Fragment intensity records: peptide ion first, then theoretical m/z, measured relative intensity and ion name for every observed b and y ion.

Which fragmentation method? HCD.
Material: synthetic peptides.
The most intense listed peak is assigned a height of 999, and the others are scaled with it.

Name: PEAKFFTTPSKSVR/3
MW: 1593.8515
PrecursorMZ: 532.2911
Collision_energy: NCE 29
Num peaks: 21
175.119 60 y1
227.103 60 b2
298.140 90 b3
337.203 639 y6(2+)
361.219 70 y3
387.727 100 y7(2+)
411.213 10 b7(2+)
438.251 40 y8(2+)
489.314 70 y4
511.785 40 y9(2+)
573.303 160 b5
576.346 200 y5
585.319 70 y10(2+)
673.399 999 y6
720.372 210 b6
774.447 140 y7
821.419 170 b7
875.495 150 y8
922.467 150 b8
1022.563 80 y9
1169.631 30 y10

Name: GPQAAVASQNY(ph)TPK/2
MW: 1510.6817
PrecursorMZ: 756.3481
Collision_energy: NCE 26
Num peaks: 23
155.081 50 b2
244.166 220 y2
283.140 180 b3
345.213 100 y3
354.177 280 b4
425.214 420 b5
524.283 420 b6
588.243 40 y4
595.320 250 b7
679.311 20 y12(2+)
682.352 50 b8
702.286 100 y5
727.837 80 y13(2+)
810.410 30 b9
830.344 50 y6
917.376 579 y7
988.414 999 y8
1087.482 689 y9
1158.519 450 y10
1167.483 40 b11
1229.556 310 y11
1268.531 90 b12
1357.615 20 y12

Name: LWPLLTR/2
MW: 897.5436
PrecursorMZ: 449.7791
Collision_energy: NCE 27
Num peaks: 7
175.119 10 y1
300.171 120 b2
300.197 340 y5(2+)
389.251 60 y3
393.237 20 y6(2+)
502.335 50 y4
599.388 999 y5

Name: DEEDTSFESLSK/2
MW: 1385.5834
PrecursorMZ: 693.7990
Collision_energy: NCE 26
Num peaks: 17
147.113 60 y1
234.145 220 y2
245.077 999 b2
347.229 80 y3
374.119 250 b3
434.261 260 y4
489.146 130 b4
563.304 220 y5
571.764 20 y10(2+)
590.194 130 b5
677.226 30 b6
710.372 320 y6
797.404 589 y7
898.452 470 y8
953.337 30 b8
1013.479 769 y9
1142.521 729 y10

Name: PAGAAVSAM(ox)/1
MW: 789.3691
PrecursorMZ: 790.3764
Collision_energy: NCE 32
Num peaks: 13
166.053 120 y1
169.097 60 b2
226.119 160 b3
237.090 70 y2
297.156 390 b4
324.122 100 y3
368.193 999 b5
423.191 60 y4
467.261 390 b6
494.228 30 y5
554.293 140 b7
622.286 20 y7
625.330 70 b8

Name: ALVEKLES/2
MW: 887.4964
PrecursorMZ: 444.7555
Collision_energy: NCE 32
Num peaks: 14
106.050 200 y1
185.128 999 b2
235.092 30 y2
284.197 70 b3
348.177 70 y3
352.695 90 y6(2+)
409.237 40 y7(2+)
413.239 60 b4
476.271 629 y4
605.314 779 y5
654.419 40 b6
704.383 849 y6
783.461 40 b7
817.467 40 y7

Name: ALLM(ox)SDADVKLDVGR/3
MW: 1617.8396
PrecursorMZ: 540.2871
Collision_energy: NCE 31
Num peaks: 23
175.119 60 y1
185.128 430 b2
232.140 40 y2
298.213 130 b3
331.209 280 y3
344.211 90 y6(2+)
393.745 390 y7(2+)
445.248 40 b4
446.236 200 y4
451.259 40 y8(2+)
486.777 140 y9(2+)
544.291 120 y10(2+)
559.320 340 y5
587.807 719 y11(2+)
661.324 999 y12(2+)
687.415 180 y6
717.867 829 y13(2+)
774.409 30 y14(2+)
786.483 110 y7
901.510 70 y8
972.547 50 y9
1087.574 30 y10
1174.606 120 y11

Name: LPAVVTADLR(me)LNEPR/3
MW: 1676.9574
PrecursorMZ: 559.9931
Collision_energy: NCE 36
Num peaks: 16
175.119 130 y1
211.144 160 b2
272.172 999 y2
282.181 140 b3
381.250 40 b4
456.275 829 y7(2+)
513.788 30 y8(2+)
515.257 30 y4
549.307 50 y9(2+)
599.831 360 y10(2+)
628.341 70 y5
649.365 679 y11(2+)
698.899 739 y12(2+)
734.418 999 y13(2+)
782.944 260 y14(2+)
1026.569 130 y8